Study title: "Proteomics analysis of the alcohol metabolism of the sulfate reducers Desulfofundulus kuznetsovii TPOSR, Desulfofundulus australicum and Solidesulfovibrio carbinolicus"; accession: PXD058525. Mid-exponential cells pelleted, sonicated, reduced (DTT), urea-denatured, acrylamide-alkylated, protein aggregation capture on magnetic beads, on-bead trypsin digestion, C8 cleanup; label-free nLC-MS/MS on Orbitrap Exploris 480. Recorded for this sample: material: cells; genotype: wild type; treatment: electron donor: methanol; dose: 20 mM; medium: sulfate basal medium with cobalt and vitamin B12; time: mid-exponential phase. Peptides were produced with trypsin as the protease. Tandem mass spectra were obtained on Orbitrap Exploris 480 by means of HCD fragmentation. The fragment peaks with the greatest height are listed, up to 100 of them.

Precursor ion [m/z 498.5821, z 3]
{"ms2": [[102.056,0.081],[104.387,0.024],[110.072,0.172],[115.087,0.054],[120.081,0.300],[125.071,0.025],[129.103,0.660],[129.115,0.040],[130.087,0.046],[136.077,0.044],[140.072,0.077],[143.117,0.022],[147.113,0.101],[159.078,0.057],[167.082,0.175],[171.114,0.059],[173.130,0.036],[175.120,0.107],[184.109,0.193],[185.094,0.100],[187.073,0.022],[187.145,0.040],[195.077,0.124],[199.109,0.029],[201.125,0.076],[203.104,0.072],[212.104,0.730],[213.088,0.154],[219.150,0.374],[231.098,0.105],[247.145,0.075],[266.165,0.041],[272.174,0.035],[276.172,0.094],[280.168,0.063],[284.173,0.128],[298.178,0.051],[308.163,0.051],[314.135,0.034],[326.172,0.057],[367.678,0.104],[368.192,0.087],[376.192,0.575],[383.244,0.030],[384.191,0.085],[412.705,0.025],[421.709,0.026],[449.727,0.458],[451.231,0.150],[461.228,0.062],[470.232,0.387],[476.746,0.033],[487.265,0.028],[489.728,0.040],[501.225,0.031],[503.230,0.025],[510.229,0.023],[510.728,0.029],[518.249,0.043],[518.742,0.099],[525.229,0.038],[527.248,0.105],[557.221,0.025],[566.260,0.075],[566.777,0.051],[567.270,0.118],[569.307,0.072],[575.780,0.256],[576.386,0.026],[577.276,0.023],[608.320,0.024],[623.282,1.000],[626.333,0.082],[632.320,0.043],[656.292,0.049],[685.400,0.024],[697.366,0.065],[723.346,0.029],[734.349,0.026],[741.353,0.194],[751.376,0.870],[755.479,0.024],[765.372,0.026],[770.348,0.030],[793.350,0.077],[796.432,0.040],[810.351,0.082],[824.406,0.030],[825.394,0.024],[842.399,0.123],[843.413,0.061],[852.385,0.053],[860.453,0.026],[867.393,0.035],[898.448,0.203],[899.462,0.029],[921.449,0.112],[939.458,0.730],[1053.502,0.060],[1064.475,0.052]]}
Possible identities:
1. ETIPNPTDENVHK (confidence 0.99)
Mods: none
Formula: C63H100N18O24
Monoisotopic mass: 1492.7158 Da
Error: +5.8 ppm
Intensity explained: 37%
Cleavages seen: 10 of 12
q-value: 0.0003
Source protein: L-threonine dehydrogenase (C3Y92_00550, A0A4P6HFU0)
Precursor neutral mass: 1492.724 Da
Specificity: one end was not made by the enzyme
Interpreted peaks: 102.056 (a1) | 110.072 (imm(H)) | 129.103 (y1-H2O) | 130.087 (y1-NH3) | 147.113 (y1) | 203.104 (a2) | 213.088 (b2-H2O) | 231.098 (b2) | 284.173 (y2) | 314.135 (internal PTD) | 326.172 (b3-H2O) | 383.244 (y3) | 384.191 (y10(3+)) | 412.705 (y7-H2O(2+)) | 421.709 (y7(2+)) | 461.228 (y8-H2O(2+)) | 470.232 (y8(2+)) | 518.249 (y9-H2O(2+)) | 518.742 (y9-NH3(2+)) | 525.229 (internal PNPTD) | 527.248 (y9(2+)) | 557.221 (internal PTDEN) | 566.777 (y10-H2O(2+)) | 567.270 (y10-NH3(2+)) | 575.780 (y10(2+)) | 608.320 (y5-H2O) | 626.333 (y5) | 632.320 (y11(2+)) | 656.292 (internal PTDENV) | 723.346 (y6-H2O) | 741.353 (y6) | 824.406 (y7-H2O) | 842.399 (y7) | 921.449 (y8-H2O) | 939.458 (y8) | 1053.502 (y9)